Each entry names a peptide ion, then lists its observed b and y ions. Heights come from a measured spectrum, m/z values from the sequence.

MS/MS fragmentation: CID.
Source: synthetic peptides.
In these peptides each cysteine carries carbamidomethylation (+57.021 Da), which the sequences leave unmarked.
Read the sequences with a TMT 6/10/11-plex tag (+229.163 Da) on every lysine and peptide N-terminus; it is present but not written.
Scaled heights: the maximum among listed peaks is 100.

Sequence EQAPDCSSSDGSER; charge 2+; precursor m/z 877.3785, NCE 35
m/z: 359.213 | I: 17.0 = b1
m/z: 448.215 | I: 86.0 = y4
m/z: 487.271 | I: 39.0 = b2
m/z: 558.308 | I: 40.0 = b3
m/z: 563.242 | I: 3.0 = y5
m/z: 598.728 | I: 1.0 = y11++
m/z: 650.274 | I: 4.0 = y6
m/z: 655.361 | I: 2.0 = b4
m/z: 698.276 | I: 2.0 = y13++
m/z: 737.306 | I: 4.0 = y7
m/z: 770.388 | I: 88.0 = b5
m/z: 824.338 | I: 6.0 = y8
m/z: 930.419 | I: 6.0 = b6
m/z: 984.369 | I: 78.0 = y9
m/z: 1017.451 | I: 6.0 = b7
m/z: 1099.396 | I: 3.0 = y10
m/z: 1104.483 | I: 5.0 = b8
m/z: 1191.515 | I: 4.0 = b9
m/z: 1196.448 | I: 49.0 = y11
m/z: 1267.486 | I: 17.0 = y12
m/z: 1306.542 | I: 100.0 = b10
m/z: 1363.563 | I: 3.0 = b11
m/z: 1395.544 | I: 7.0 = y13
m/z: 1450.595 | I: 3.0 = b12
m/z: 1579.638 | I: 13.0 = b13

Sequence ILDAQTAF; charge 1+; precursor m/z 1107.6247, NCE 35
m/z: 343.254 | I: 7.0 = b1
m/z: 456.338 | I: 13.0 = b2
m/z: 571.365 | I: 91.0 = b3
m/z: 642.402 | I: 28.0 = b4
m/z: 765.378 | I: 1.0 = y7
m/z: 770.461 | I: 70.0 = b5
m/z: 871.509 | I: 61.0 = b6
m/z: 942.546 | I: 100.0 = b7

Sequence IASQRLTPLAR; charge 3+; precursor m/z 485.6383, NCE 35
m/z: 175.119 | I: 18.0 = y1
m/z: 228.650 | I: 7.0 = y4++
m/z: 246.156 | I: 3.0 = y2
m/z: 279.174 | I: 1.0 = y5++
m/z: 343.254 | I: 7.0 = b1
m/z: 359.240 | I: 4.0 = y3
m/z: 393.245 | I: 31.0 = b5++
m/z: 413.767 | I: 3.0 = y7++
m/z: 414.291 | I: 15.0 = b2
m/z: 449.787 | I: 4.0 = b6++
m/z: 456.293 | I: 49.0 = y4
m/z: 477.796 | I: 6.0 = y8++
m/z: 500.311 | I: 16.0 = b7++
m/z: 501.323 | I: 11.0 = b3
m/z: 521.312 | I: 4.0 = y9++
m/z: 548.837 | I: 3.0 = b8++
m/z: 556.830 | I: 14.0 = y10++
m/z: 557.341 | I: 25.0 = y5
m/z: 605.379 | I: 44.0 = b9++
m/z: 629.382 | I: 8.0 = b4
m/z: 640.898 | I: 100.0 = b10++
m/z: 670.425 | I: 24.0 = y6

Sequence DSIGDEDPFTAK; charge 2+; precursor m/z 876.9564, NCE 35
m/z: 345.197 | I: 7.0 = b1
m/z: 376.276 | I: 9.0 = y1
m/z: 432.229 | I: 5.0 = b2
m/z: 447.313 | I: 5.0 = y2
m/z: 545.313 | I: 6.0 = b3
m/z: 548.361 | I: 5.0 = y3
m/z: 695.429 | I: 1.0 = y4
m/z: 717.362 | I: 37.0 = b5
m/z: 792.482 | I: 100.0 = y5
m/z: 846.404 | I: 8.0 = b6
m/z: 907.509 | I: 5.0 = y6
m/z: 961.431 | I: 88.0 = b7
m/z: 1036.551 | I: 19.0 = y7
m/z: 1151.578 | I: 2.0 = y8
m/z: 1205.552 | I: 2.0 = b9
m/z: 1208.600 | I: 8.0 = y9
m/z: 1306.600 | I: 1.0 = b10
m/z: 1321.684 | I: 2.0 = y10
m/z: 1377.637 | I: 3.0 = b11
m/z: 1408.716 | I: 7.0 = y11

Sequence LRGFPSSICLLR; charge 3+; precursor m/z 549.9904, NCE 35
m/z: 175.119 | I: 18.0 = y1
m/z: 250.181 | I: 8.0 = b2++
m/z: 278.692 | I: 9.0 = b3++
m/z: 281.163 | I: 2.0 = y4++
m/z: 288.203 | I: 4.0 = y2
m/z: 343.254 | I: 5.0 = b1
m/z: 352.226 | I: 11.0 = b4++
m/z: 401.287 | I: 15.0 = y3
m/z: 444.269 | I: 31.0 = b6++
m/z: 473.263 | I: 32.0 = y8++
m/z: 487.785 | I: 25.0 = b7++
m/z: 499.355 | I: 3.0 = b2
m/z: 561.318 | I: 31.0 = y4
m/z: 624.342 | I: 65.0 = b9++
m/z: 653.358 | I: 3.0 = y11++
m/z: 674.402 | I: 21.0 = y5
m/z: 680.884 | I: 100.0 = b10++
m/z: 703.445 | I: 5.0 = b4
m/z: 737.426 | I: 62.0 = b11++
m/z: 761.434 | I: 33.0 = y6
m/z: 848.466 | I: 13.0 = y7
m/z: 887.530 | I: 3.0 = b6
m/z: 945.519 | I: 18.0 = y8
m/z: 974.562 | I: 2.0 = b7
m/z: 1087.646 | I: 3.0 = b8
m/z: 1092.587 | I: 2.0 = y9
m/z: 1149.609 | I: 3.0 = y10
m/z: 1247.677 | I: 1.0 = b9
m/z: 1360.761 | I: 2.0 = b10

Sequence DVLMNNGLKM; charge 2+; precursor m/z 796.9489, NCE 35
m/z: 345.197 | I: 33.0 = b1
m/z: 444.266 | I: 27.0 = b2
m/z: 507.316 | I: 19.0 = y2
m/z: 557.350 | I: 35.0 = b3
m/z: 620.400 | I: 6.0 = y3
m/z: 624.854 | I: 1.0 = y9++
m/z: 677.422 | I: 17.0 = y4
m/z: 688.390 | I: 22.0 = b4
m/z: 722.423 | I: 100.0 = b9++
m/z: 791.465 | I: 1.0 = y5
m/z: 802.433 | I: 7.0 = b5
m/z: 905.508 | I: 30.0 = y6
m/z: 916.476 | I: 12.0 = b6
m/z: 973.497 | I: 10.0 = b7
m/z: 1036.548 | I: 35.0 = y7
m/z: 1086.582 | I: 14.0 = b8
m/z: 1149.632 | I: 27.0 = y8
m/z: 1248.701 | I: 15.0 = y9

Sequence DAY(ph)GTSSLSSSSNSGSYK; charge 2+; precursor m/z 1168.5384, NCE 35
m/z: 345.197 | I: 27.0 = b1
m/z: 376.276 | I: 27.0 = y1
m/z: 416.234 | I: 15.0 = b2
m/z: 539.339 | I: 19.0 = y2
m/z: 573.285 | I: 2.0 = y9++
m/z: 626.371 | I: 16.0 = y3
m/z: 659.264 | I: 34.0 = b3
m/z: 683.393 | I: 34.0 = y4
m/z: 716.285 | I: 10.0 = b4
m/z: 716.859 | I: 2.0 = y12++
m/z: 770.425 | I: 47.0 = y5
m/z: 810.899 | I: 2.0 = y14++
m/z: 817.333 | I: 6.0 = b5
m/z: 839.410 | I: 3.0 = y15++
m/z: 884.468 | I: 25.0 = y6
m/z: 904.365 | I: 9.0 = b6
m/z: 960.925 | I: 3.0 = y16++
m/z: 971.500 | I: 41.0 = y7
m/z: 991.397 | I: 5.0 = b7
m/z: 996.443 | I: 7.0 = y17++
m/z: 1058.532 | I: 66.0 = y8
m/z: 1104.481 | I: 100.0 = b8
m/z: 1145.564 | I: 91.0 = y9
m/z: 1191.513 | I: 7.0 = b9
m/z: 1232.596 | I: 86.0 = y10
m/z: 1278.545 | I: 5.0 = b10
m/z: 1345.680 | I: 28.0 = y11
m/z: 1365.577 | I: 2.0 = b11
m/z: 1432.712 | I: 34.0 = y12
m/z: 1452.609 | I: 2.0 = b12
m/z: 1519.744 | I: 28.0 = y13
m/z: 1566.652 | I: 20.0 = b13
m/z: 1620.791 | I: 9.0 = y14
m/z: 1653.684 | I: 4.0 = b14
m/z: 1677.813 | I: 23.0 = y15
m/z: 1710.706 | I: 8.0 = b15
m/z: 1797.738 | I: 2.0 = b16
m/z: 1920.843 | I: 6.0 = y16
m/z: 1960.801 | I: 11.0 = b17
m/z: 1991.880 | I: 38.0 = y17